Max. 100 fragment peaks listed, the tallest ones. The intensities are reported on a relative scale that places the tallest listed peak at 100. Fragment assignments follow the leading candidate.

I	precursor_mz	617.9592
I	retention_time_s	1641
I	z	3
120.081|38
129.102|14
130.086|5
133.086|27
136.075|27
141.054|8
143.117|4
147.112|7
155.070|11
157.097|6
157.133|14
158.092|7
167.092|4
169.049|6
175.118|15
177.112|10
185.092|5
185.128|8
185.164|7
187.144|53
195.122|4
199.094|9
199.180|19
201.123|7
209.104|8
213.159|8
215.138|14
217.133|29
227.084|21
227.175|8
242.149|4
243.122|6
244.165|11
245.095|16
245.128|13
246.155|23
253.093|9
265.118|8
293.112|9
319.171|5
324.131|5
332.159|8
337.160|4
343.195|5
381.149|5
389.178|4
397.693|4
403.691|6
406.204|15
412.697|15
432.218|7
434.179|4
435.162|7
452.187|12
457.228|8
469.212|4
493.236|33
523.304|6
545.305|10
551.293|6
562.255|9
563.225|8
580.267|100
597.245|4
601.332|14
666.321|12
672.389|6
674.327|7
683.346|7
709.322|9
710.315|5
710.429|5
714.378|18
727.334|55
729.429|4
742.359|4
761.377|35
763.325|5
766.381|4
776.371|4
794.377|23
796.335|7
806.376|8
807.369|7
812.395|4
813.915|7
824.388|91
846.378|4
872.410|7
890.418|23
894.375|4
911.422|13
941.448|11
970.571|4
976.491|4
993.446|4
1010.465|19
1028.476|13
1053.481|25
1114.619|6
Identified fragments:
| m/z | ion |
|---|---|
| 175.118 | y1 +R |
| 319.171 | y3 +SG |
| 406.204 | y4 +S |
| 493.236 | y5 +S |
| 580.267 | y6 +S |
| 727.334 | y7 +F |
| 824.388 | y8 +P |
| 412.697 | y8++ |
| 911.422 | y9 +S |
| 215.138 | b2 +TL |
| 343.195 | b3 +Q |
| 551.293 | b5 +AH |
| 666.321 | b6 +D |
| 794.377 | b7 +Q |
| 397.693 | b7++ |
| 941.448 | b8 +F |
| 1028.476 | b9 +S |
| 158.092 | y1-NH3 |
| 389.178 | y4-NH3 |
| 562.255 | y6-H2O |
| 709.322 | y7-H2O |
| 710.315 | y7-NH3 |
| 806.376 | y8-H2O |
| 807.369 | y8-NH3 |
| 403.691 | y8-H2O++ |
| 776.371 | b7-H2O |
| 1010.465 | b9-H2O |
| 187.144 | a2 |
| 766.381 | a7 |
| 157.097 | internal SP-CO |
| 185.092 | internal SP |
| 209.104 | internal AH |
| 217.133 | internal PF-CO |
| 242.149 | internal LQ |
| 245.128 | internal PF |
| 253.093 | internal HD |
| 324.131 | internal AHD |
| 332.159 | internal FSP |
| 337.160 | internal QAH |
| 381.149 | internal HDQ |
| 452.187 | internal QAHD |
| 120.081 | imm F |
Possible sequences: {"TLQAHDQFSPFSSSSGR": "secure, 99%"}
Formula: C79H118N24O28 | Error: +0.6 ppm | Backbone bonds with an ion: 13 of 16 | Measured neutral mass: 1850.856 Da | Specificity: one end was not made by the enzyme | Residues the ladder does not order: T1-L2, A4-H5, S15-G16

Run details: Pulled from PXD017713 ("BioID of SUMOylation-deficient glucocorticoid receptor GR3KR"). Origin (species): Homo sapiens. Digestion was done with trypsin. Fragmentation: HCD; instrument: LTQ Orbitrap Elite.